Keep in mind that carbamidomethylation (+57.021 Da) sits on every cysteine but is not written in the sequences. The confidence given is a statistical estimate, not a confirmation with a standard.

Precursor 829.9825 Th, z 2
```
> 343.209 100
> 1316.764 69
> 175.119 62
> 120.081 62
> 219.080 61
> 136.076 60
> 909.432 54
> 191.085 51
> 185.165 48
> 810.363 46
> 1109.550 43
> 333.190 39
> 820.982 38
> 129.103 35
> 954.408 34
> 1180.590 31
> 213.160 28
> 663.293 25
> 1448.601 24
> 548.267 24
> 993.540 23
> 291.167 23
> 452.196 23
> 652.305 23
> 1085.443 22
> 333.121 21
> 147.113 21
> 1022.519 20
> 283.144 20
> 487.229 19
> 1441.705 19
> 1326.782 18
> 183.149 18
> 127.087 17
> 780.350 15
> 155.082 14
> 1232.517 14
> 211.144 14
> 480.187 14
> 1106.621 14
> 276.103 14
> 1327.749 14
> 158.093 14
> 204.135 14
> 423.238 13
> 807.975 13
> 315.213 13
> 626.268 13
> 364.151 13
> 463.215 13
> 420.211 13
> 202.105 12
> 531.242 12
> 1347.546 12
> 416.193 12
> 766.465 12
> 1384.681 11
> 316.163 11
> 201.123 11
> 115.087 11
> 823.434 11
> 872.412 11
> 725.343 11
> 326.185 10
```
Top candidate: VSRPIIGITFLESAR - 90%
Calculated mass: 1657.9515 Da
Precursor error: -0.7 ppm
Share of listed intensity explained: 31%
Bonds covered: 6 of 14
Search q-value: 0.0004
Species: Ectocarpus siliculosus
Residues whose order the peaks leave open: V1-R3, P4-I5, G7-I8, T9-E12, S13-A14
What each peak is: 343.21 is b3, 1316.76 is y12, 175.12 is y1, 120.08 is imm. F, 333.19 is y3, 820.98 is prec-H2O²⁺, 993.54 is y9, 1326.78 is b12, 1106.62 is y10, 158.09 is y1-NH3, 423.24 is b4-NH3, 315.21 is a3, 316.16 is y3-NH3, 823.43 is y7, 326.19 is b3-NH3

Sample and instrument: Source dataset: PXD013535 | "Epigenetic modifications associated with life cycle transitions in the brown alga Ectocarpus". The biological material was derived from Ectocarpus siliculosus. The digest was prepared with trypsin. Run on Q Exactive HF-X, fragmented with HCD.